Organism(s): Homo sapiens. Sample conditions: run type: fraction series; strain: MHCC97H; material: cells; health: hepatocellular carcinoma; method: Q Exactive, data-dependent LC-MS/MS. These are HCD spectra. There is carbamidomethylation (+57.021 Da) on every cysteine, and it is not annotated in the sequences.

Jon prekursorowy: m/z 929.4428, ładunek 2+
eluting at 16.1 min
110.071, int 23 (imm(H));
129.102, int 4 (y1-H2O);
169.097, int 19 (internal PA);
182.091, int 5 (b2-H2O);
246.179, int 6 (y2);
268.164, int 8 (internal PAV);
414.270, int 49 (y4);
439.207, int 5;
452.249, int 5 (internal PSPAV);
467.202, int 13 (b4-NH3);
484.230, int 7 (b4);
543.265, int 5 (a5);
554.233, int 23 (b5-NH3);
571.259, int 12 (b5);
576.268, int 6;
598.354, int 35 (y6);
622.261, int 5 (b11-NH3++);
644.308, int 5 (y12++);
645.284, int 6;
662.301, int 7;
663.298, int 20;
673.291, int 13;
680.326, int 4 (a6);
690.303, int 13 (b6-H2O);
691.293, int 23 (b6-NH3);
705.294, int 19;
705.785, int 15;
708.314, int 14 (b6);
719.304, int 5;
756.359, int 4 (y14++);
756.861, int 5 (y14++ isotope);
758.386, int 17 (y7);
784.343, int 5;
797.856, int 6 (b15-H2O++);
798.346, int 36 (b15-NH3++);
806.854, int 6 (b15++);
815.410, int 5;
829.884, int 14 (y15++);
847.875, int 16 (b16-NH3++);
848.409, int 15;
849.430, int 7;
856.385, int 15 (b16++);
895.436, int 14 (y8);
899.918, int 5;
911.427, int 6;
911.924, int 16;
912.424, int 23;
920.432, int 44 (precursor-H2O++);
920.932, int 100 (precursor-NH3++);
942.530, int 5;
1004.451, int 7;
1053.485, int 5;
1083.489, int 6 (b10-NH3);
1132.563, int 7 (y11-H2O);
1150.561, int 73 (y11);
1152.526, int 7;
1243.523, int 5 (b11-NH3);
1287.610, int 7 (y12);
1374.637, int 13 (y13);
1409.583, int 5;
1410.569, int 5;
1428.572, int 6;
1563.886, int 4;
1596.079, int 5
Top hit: QAFHSHPGTHCPSPAVK
How sure: secure
PTMs: only the fixed ones; Monoisotopic mass: 1856.8740 Da; Precursor mass error: -1.6 ppm; Matched intensity: 75%; Bonds covered: 11 of 16; Observed mass: 1856.871 Da; Residues whose order the peaks leave open: Q1-A2, P7-T9, P12-S13, P14-A15